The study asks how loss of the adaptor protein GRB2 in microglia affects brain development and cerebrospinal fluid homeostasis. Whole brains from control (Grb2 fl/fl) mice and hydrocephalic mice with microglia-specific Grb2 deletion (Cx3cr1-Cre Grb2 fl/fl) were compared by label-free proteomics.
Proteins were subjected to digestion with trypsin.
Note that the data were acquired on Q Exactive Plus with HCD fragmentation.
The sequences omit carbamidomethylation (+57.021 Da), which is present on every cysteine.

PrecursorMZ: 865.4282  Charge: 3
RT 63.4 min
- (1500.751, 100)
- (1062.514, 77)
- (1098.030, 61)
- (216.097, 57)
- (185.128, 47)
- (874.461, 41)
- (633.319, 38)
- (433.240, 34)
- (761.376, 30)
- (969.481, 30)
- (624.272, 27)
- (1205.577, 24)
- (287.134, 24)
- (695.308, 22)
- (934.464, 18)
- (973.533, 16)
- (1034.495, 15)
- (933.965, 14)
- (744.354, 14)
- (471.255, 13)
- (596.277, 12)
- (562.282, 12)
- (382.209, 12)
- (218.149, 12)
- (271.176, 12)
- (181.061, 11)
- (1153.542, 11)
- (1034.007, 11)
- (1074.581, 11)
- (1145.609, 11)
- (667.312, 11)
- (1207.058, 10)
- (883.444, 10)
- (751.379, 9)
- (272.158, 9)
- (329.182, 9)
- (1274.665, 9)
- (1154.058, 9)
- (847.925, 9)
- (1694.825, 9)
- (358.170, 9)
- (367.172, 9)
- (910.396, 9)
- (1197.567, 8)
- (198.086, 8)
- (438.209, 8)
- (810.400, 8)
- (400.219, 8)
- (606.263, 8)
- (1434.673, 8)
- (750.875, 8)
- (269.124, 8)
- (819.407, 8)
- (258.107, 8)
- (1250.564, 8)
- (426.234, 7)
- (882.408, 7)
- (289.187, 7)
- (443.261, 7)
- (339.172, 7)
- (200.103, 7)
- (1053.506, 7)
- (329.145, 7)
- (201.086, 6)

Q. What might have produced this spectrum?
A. ALSQAGEATAGHPEEATVIQAESQAK (99%)

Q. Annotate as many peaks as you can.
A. b2 (185.128) | internal SQ-H2O (198.086) | internal QA (200.103) | internal EA (201.086) | internal SQ (216.097) | y2 (218.149) | internal AGE (258.107) | internal SQA-H2O (269.124) | b3 (272.158) | internal SQA (287.134) | internal QAE (329.145) | y3-NH3 (329.182) | internal TAGH (367.172) | b4-H2O (382.209) | b4 (400.219) | y4 (433.240) | a5 (443.261) | b5 (471.255) | y5 (562.282) | y6 (633.319) | y7-NH3 (744.354) | y14^2 (750.875) | y14^2 13C (751.379) | y7 (761.376) | y15-H2O^2 (810.400) | y15^2 (819.407) | y16^2 (847.925) | y8 (874.461) | y17^2 (883.444) | y18^2 (933.965) | y18^2 13C (934.464) | y19^2 (969.481) | y9 (973.533) | y20^2 (1034.007) | y21-H2O^2 (1053.506) | y21^2 (1062.514) | y10 (1074.581) | y22^2 (1098.030) | y11 (1145.609) | y23-NH3^2 (1153.542) | y24^2 (1205.577) | y12 (1274.665) | y14 (1500.751) | y16 (1694.825)

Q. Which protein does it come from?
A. A-kinase anchor protein 5 (Akap5, D3YVF0), residues 319 to 344.

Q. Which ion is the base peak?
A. Peak at m/z 1500.751, assigned y14: the last 14 residues (PEEATVIQAESQAK), charge 1+.

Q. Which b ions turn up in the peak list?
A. b2, b3, b4 and b5.

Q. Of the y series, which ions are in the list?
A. y2, y4, y5, y6, y7, y8, y9, y10, y11, y12, y14, y15, y16, y17, y18, y19, y20, y21, y22 and y24.